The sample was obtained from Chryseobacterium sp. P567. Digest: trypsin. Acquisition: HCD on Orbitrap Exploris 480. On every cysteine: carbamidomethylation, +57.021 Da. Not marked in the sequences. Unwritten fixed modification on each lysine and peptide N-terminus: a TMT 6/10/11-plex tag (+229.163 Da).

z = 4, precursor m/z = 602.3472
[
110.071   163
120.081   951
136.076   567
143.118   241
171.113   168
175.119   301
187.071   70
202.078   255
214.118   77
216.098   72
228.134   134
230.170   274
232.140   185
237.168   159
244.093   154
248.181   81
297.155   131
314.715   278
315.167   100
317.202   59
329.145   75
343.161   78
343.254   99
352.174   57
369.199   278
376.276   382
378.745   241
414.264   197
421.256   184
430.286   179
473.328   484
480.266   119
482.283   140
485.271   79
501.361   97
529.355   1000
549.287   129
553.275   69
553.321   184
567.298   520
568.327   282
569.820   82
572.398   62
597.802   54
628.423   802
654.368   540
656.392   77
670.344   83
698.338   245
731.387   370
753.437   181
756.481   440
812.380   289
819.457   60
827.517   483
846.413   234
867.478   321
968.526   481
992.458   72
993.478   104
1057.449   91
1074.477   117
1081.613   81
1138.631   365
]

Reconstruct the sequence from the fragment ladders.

Precursor record: m/z 602.3472 | charge 4+ | neutral mass 2405.360 Da.

y ladder, starting at 19.018 for water plus a proton, read from the C-terminus:
y1 175.119: +156.101 = R
y2 232.140: +57.021 = G
y3 369.199: +137.059 = H
y4 482.283: +113.084 = L/I
y5 553.321: +71.038 = A
y6 654.368: +101.047 = T
y7 753.437: +99.069 = V
y8 867.478: +114.041 = N
y9 968.526: +101.048 = T
y10 1081.613: +113.087 = L/I
y11 1138.631: +57.018 = G
Spacing between the final y ion and MH+: 1267.74 = residues left unassigned

We read the b series from the N-terminus, starting from a proton (1.007):
b1 343.254: +342.247 = L/I with the terminal +229.16
b2 430.286: +87.032 = S
b3 529.355: +99.069 = V
b4 628.423: +99.068 = V
b5 756.481: +128.058 = Q
b6 827.517: +71.036 = A

The complement of y 1138.631 lies 441.23 from b 827.517: residues left unassigned

These singly charged ions give only part of the sequence: LSVVQA[441.23 Da]GLTNVTALHGR. Each L may be isoleucine.

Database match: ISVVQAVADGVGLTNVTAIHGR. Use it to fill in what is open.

The gap of 441.23 is VADGV, calculated 441.222.
Total: 2405.359 Da calculated, 2405.360 Da from the precursor.

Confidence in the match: 99%
Labelled peaks:
529.355,b3+
628.423,b4+
654.368,y6+
827.517,b6+
968.526,y9+
756.481,b5+
1138.631,y11+
867.478,y8+
175.119,y1+
369.199,y3+
230.170,intact tag
143.118,int AV-CO
232.140,y2+
553.321,y5+
753.437,y7+
430.286,b2+
171.113,int AV
110.071,imm(H)
244.093,int ADG
482.283,y4+
228.134,int VQ
297.155,int TNV-H2O
315.167,int TNV
343.254,b1+
501.361,a3+
569.820,y11++
1081.613,y10+
343.161,int VADG
214.118,int NV
329.145,int DGVG
216.098,int TN
187.071,int AD
352.174,y3-NH3+